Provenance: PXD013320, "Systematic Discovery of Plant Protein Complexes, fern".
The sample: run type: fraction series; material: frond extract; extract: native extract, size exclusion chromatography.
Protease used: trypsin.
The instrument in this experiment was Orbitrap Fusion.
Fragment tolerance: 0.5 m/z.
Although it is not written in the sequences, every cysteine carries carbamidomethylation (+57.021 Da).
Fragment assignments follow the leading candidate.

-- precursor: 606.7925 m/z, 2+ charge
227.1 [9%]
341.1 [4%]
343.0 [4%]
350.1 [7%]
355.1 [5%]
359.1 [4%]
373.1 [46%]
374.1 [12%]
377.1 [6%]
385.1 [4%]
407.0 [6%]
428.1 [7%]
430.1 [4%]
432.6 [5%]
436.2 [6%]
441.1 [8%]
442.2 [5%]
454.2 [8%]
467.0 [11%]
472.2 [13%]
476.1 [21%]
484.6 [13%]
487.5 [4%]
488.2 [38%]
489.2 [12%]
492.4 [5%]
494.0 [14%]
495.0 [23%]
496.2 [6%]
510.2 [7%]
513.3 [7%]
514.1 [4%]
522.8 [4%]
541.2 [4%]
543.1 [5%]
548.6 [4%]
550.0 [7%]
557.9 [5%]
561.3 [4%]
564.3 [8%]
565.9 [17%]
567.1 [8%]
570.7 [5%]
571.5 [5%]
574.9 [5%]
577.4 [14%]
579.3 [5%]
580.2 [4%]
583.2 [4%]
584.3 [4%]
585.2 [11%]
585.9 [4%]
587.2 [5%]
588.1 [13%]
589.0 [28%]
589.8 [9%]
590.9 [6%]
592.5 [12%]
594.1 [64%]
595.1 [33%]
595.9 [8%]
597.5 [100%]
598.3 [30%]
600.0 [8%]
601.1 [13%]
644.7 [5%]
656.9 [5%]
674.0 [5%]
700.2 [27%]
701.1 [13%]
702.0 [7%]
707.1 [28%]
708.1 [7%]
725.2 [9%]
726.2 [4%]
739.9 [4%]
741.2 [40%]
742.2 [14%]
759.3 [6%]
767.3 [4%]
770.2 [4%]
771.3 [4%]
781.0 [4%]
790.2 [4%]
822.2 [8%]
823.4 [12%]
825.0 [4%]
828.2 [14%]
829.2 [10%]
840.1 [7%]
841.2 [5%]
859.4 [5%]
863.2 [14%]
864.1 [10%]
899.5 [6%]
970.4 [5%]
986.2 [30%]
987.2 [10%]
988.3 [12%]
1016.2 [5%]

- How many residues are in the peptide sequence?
  The peptide is 10 residues long.

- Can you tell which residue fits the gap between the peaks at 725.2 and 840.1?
  Delta = 114.9; match: aspartate (D) (residue mass 115.0).

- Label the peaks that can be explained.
  350.1 b3, 355.1 y3-H2O, 373.1 y3, 374.1 y3 isotope, 488.2 y4, 489.2 y4 isotope, 495.0 b4-H2O, 496.2 b4-H2O isotope, 594.1 b5-H2O, 595.1 b5-H2O isotope, 597.5 precursor-H2O++, 601.1 y5, 700.2 y6, 701.1 y6 isotope, 707.1 b6-H2O, 708.1 b6-H2O isotope, 725.2 b6, 726.2 b6 isotope, 822.2 b7-H2O, 840.1 b7, 863.2 y7

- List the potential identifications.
  EGYYVLDPEK 99%

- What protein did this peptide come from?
  Glutamate decarboxylase (KP509_34G036400, A0A8T2QKI9), residues 188 to 197.

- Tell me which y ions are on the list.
  y3, y4, y5, y6 and y7.

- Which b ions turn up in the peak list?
  b3, b6 and b7.

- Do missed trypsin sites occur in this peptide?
  None present.